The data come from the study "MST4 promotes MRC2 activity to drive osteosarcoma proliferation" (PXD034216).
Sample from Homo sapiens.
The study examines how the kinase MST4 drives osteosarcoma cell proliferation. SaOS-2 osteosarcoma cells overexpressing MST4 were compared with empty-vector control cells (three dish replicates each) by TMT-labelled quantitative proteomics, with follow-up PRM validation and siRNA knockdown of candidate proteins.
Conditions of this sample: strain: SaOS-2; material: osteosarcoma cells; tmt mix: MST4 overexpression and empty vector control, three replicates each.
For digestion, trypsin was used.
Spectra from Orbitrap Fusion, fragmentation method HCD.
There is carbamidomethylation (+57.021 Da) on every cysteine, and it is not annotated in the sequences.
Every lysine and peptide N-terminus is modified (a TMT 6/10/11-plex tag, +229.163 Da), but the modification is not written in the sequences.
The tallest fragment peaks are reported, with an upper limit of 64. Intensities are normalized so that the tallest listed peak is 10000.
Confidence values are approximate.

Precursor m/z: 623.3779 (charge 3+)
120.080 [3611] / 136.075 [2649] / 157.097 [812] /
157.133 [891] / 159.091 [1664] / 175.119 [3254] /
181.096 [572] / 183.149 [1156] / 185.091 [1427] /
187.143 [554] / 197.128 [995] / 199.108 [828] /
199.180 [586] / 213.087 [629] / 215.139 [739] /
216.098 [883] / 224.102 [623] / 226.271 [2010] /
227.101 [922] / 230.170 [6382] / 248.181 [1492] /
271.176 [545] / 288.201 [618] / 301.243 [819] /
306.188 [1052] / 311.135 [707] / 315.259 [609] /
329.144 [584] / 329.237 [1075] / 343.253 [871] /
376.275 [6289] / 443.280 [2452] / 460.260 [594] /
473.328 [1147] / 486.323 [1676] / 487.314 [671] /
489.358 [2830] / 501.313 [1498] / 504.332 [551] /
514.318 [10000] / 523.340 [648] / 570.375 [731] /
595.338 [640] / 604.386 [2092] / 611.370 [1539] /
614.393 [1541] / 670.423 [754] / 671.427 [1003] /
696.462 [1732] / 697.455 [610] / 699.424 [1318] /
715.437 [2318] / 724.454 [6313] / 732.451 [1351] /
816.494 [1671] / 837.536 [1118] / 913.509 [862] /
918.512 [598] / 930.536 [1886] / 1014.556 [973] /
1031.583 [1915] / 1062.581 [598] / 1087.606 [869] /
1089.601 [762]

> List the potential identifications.
VNAPILTNTTLNVIR
Estimated probability: 99%
Runners-up: nothing close

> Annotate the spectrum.
514.318 -> b3, 230.170 -> intact tag, 724.454 -> b5, 175.119 -> y1, 443.280 -> b2, 1031.583 -> y9, 930.536 -> y8, 696.462 -> a5, 486.323 -> a3, 816.494 -> y7, 614.393 -> y5, 611.370 -> b4, 501.313 -> y4, 837.536 -> b6, 329.237 -> b1, 197.128 -> internal LT-H2O, 1014.556 -> y9-NH3, 216.098 -> internal TN, 913.509 -> y8-NH3, 301.243 -> a1, 215.139 -> internal LT, 288.201 -> y2, 187.143 -> internal LT-CO, 271.176 -> y2-NH3